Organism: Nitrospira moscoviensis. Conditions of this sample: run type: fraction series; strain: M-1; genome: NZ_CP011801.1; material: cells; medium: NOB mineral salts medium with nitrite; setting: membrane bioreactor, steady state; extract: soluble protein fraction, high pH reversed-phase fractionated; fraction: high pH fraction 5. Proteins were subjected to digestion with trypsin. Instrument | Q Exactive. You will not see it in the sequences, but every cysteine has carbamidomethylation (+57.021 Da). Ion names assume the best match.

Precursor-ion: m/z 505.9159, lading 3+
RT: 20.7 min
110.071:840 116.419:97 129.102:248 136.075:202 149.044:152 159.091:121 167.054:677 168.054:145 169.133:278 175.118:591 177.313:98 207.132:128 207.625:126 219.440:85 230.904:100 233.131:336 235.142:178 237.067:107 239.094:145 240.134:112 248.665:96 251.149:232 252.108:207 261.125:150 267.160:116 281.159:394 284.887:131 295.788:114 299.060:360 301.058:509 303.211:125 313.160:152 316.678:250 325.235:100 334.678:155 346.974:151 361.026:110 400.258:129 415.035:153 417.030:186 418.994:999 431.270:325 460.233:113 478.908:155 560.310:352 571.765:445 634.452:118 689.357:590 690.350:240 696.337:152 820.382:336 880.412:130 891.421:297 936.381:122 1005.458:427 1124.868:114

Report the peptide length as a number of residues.
12 amino acid residues.

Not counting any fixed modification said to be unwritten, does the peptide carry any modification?
Yes: oxidation on M1.

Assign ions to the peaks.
[(110.071, "imm. H"), (175.118, "y1"), (207.625, "y3-NH3++"), (233.131, "a2"), (261.125, "b2"), (303.211, "y2"), (313.160, "b5++"), (431.270, "y3"), (560.310, "y4"), (571.765, "y9++"), (689.357, "y5"), (696.337, "b6"), (820.382, "y6"), (891.421, "y7"), (1005.458, "y8")]

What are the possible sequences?
M(ox)LLHNAMEEQKR
Probability: 99%

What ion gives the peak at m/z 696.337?
Identity of m/z 696.337: b6 - the first 6 residues (MLLHNA), charge 1+.

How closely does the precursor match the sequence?
Theoretical m/z = 505.9184, thus error = -4.9 ppm.

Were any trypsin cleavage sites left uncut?
No cut occurred after K11, so the count is 1.

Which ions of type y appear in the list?
y1, y2, y3, y4, y5, y6, y7, y8 and y9.